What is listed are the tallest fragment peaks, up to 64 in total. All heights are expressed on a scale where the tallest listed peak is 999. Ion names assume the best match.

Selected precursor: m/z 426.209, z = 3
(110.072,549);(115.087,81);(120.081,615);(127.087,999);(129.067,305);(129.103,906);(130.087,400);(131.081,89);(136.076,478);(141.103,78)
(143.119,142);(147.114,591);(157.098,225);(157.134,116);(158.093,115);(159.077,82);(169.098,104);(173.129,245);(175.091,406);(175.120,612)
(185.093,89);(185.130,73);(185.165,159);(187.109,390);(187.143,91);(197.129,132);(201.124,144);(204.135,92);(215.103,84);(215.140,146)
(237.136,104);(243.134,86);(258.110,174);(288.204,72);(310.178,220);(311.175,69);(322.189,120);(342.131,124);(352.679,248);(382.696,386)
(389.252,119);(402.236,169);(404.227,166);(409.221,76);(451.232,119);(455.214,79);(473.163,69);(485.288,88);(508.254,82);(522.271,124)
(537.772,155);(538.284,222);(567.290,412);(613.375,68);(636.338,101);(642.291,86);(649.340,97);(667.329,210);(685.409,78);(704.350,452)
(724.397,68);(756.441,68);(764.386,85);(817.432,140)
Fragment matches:
imm. H	110.072
imm. Y	136.076
y(1)-NH3	158.093
a(2)	175.091
y(1)	175.120
internal GAE	258.110
y(5)++	352.679
y(3)	404.227
y(6)++	409.221
internal AELH	451.232
y(9)++	537.772
y(4)	567.290
y(5)	704.350
y(6)	817.432
Proposed peptide: AMGAELHYTQR (prob. 99%)
Mods: none
Theoretical neutral mass: 1275.6030 Da
Matched intensity: 30%
Cleavages seen: 6 of 10
Precursor neutral mass: 1275.605 Da
Order not fixed by the main ion series: A1-M2, G3-E5, T9-Q10

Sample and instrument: Peptides were produced with trypsin as the protease. Fragmentation technique: HCD.